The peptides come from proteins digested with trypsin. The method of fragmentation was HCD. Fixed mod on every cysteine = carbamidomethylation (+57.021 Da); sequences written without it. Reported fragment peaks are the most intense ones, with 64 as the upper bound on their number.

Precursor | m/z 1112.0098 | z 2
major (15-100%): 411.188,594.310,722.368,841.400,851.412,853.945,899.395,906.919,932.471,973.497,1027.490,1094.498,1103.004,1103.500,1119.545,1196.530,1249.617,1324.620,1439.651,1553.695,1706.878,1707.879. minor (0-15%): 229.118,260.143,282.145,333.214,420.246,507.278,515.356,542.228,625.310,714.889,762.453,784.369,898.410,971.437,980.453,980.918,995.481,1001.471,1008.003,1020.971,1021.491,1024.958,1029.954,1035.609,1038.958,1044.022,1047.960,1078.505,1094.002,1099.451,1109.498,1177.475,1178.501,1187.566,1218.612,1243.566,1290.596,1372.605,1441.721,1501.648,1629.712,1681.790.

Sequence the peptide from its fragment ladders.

Precursor: m/z 1112.0098; charge: 2+; neutral mass: 2222.005 Da.

y ions, from the C-terminus, starting at water plus a proton (19.018):
y ion 333.214: +314.196 = a stretch of undetermined residues
y ion 420.246: +87.032 = S
y ion 507.278: +87.032 = S
y ion 594.310: +87.032 = S
y ion 722.368: +128.058 = Q
y ion 851.412: +129.044 = E
y ion 980.453: +129.041 = E
y ion 1109.498: +129.045 = E
y ion 1196.530: +87.032 = S
y ion 1324.620: +128.090 = K
y ion 1439.651: +115.031 = D
y ion 1553.695: +114.044 = N
y ion 1681.790: +128.095 = K
Subtract the last y ion from the whole peptide (MH+): 541.22 = a stretch of undetermined residues

b series from the N-terminal end, starting value H+ (1.007):
b ion 282.145: +281.138 = a stretch of undetermined residues
b ion 411.188: +129.043 = E
b ion 542.228: +131.040 = M
b ion 784.369: +242.141 = a mass that would fit E + L/I, or K + N
b ion 899.395: +115.026 = D
b ion 1027.490: +128.095 = K
b ion 1243.566: +216.076 = a mass that would fit D + T, or E + S
b ion 1372.605: +129.039 = E
b ion 1501.648: +129.043 = E
b ion 1629.712: +128.064 = Q

Sequence with mass gaps: [281.138 Da]EMKNDKSEEEQSSS[314.196 Da].

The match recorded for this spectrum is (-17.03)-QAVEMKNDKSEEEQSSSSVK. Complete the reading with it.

(-17.03)-QAV accounts for the 281.138 gap (calc. 281.138).
SVK accounts for the 314.196 gap (calc. 314.195).
Its calculated mass is 2222.001 Da, and the precursor gives 2222.005.

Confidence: 0.99
Fragment matches: 229.118 -> internal VE; 260.143 -> internal MK; 282.145 -> b3; 333.214 -> y3; 411.188 -> b4; 420.246 -> y4; 507.278 -> y5; 542.228 -> b5; 594.310 -> y6; 722.368 -> y7; 784.369 -> b7; 841.400 -> y15 2+; 851.412 -> y8; 898.410 -> y16-NH3 2+; 899.395 -> b8; 906.919 -> y16 2+; 971.437 -> y17 2+; 980.453 -> y9; 980.918 -> b18-NH3 2+; 1020.971 -> y18 2+; 1027.490 -> b9; 1029.954 -> b19-H2O 2+; 1038.958 -> b19 2+; 1103.004 -> precursor-H2O 2+; 1103.500 -> precursor-NH3 2+; 1109.498 -> y10; 1196.530 -> y11; 1243.566 -> b11; 1324.620 -> y12; 1372.605 -> b12; 1439.651 -> y13; 1501.648 -> b13; 1553.695 -> y14; 1629.712 -> b14; 1681.790 -> y15